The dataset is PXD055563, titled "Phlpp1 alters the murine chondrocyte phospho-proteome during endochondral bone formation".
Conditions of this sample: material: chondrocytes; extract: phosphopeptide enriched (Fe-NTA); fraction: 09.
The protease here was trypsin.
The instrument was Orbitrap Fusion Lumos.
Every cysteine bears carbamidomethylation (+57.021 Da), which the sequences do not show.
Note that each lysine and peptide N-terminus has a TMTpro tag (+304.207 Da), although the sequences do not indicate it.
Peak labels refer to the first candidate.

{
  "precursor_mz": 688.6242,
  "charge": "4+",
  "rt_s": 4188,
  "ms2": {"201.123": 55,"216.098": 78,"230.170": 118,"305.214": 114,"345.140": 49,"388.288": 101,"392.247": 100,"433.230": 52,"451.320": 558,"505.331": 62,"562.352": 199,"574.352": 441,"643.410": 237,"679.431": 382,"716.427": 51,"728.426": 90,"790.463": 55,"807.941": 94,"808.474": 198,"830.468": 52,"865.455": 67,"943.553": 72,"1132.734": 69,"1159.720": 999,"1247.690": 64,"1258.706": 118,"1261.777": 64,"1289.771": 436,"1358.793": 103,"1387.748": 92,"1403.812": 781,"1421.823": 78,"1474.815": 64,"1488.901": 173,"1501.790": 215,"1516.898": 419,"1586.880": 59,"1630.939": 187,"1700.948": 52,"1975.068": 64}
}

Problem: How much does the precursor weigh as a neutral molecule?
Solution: The calculation (m/z − 1.00728) × 4 returns 2750.468 Da.

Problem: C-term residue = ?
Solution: That is lysine (K).

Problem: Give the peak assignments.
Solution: 1403.81 (b8-H3PO4), 451.32 (y1), 574.35 (b3-H3PO4), 1289.77 (b7-H3PO4), 1516.90 (b9-H3PO4), 679.43 (y3), 1501.79 (b8), 562.35 (y2-H2O), 808.47 (y4), 1630.94 (b10-H3PO4), 1258.71 (b6), 305.21 (cleaved tag), 392.25 (b1), 807.94 (b9++), 1387.75 (b7), 728.43 (b5-H3PO4), 216.10 (internal SQ), 943.55 (internal PGKENI), 1975.07 (b13-H3PO4), 505.33 (b2), 790.46 (y4-H2O), 830.47 (internal PGKEN), 716.43 (internal PGKE), 345.14 (internal SQE)

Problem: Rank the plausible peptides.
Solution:
- SLS[Phospho]PGKENINSQEVEK	99%

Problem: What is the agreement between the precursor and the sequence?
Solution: Theoretical m/z 688.6241; mass error +0.1 ppm.

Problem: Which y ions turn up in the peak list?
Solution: y1, y3 and y4.

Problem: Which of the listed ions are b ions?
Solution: b1, b2, b6, b7, b8 and b9.